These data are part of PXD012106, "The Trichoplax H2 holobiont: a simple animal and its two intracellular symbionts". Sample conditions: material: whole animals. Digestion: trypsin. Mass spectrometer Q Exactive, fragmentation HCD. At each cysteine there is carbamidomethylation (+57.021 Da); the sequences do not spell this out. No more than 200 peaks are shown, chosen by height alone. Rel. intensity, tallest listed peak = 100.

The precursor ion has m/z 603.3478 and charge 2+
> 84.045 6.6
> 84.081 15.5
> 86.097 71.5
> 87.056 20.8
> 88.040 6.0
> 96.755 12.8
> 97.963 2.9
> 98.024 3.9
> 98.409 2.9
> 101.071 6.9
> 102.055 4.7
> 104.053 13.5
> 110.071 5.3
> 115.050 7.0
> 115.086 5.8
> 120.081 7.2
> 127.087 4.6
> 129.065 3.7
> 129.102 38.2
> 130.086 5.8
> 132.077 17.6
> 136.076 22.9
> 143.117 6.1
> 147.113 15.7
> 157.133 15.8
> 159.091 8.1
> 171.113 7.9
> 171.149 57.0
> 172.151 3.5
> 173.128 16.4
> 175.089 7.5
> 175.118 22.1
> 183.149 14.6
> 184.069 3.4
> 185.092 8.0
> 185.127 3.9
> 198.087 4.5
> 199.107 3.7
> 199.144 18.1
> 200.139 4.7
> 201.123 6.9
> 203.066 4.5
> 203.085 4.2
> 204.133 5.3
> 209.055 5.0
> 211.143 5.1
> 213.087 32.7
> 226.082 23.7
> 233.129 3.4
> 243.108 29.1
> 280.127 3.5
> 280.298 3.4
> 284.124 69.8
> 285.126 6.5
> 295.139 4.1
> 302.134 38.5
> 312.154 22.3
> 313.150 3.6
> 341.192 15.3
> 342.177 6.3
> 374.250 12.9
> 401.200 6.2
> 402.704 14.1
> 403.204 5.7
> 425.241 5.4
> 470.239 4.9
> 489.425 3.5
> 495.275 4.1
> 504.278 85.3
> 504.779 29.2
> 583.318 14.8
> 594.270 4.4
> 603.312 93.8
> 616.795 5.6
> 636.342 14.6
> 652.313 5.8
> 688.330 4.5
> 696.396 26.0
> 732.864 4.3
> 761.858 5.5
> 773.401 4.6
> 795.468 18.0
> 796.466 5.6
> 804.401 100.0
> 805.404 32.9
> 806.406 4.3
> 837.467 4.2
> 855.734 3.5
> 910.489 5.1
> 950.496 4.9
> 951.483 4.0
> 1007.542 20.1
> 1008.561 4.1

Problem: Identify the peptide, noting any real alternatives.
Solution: VVPDVLLEHGK
Probability correct: 0.99

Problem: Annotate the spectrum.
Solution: 504.278 y9++, 86.097 imm. L/I, 171.149 a2, 129.102 y1-H2O, 504.779 y9++ iso1, 696.396 y6, 312.154 internal VPD, 1007.542 y9, 199.144 b2, 795.468 y7, 147.113 y1, 84.081 imm. K-NH3, 341.192 y3, 583.318 y5, 84.045 imm. E-H2O, 88.040 imm. D, 130.086 y1-NH3, 796.466 y7 iso1, 425.241 internal PDVL, 110.071 imm. H, 204.133 y2, 910.489 y8, 470.239 y4, 102.055 imm. E, 495.275 y9-H2O++, 172.151 a2 iso1
Further peaks fit a co-eluting peptide: NQVAMNPTNTVFDAKR (3+), giving 175.118 y1, 243.108 b2, 342.177 b3, 374.250 y3, 636.342 y5, 950.496 y8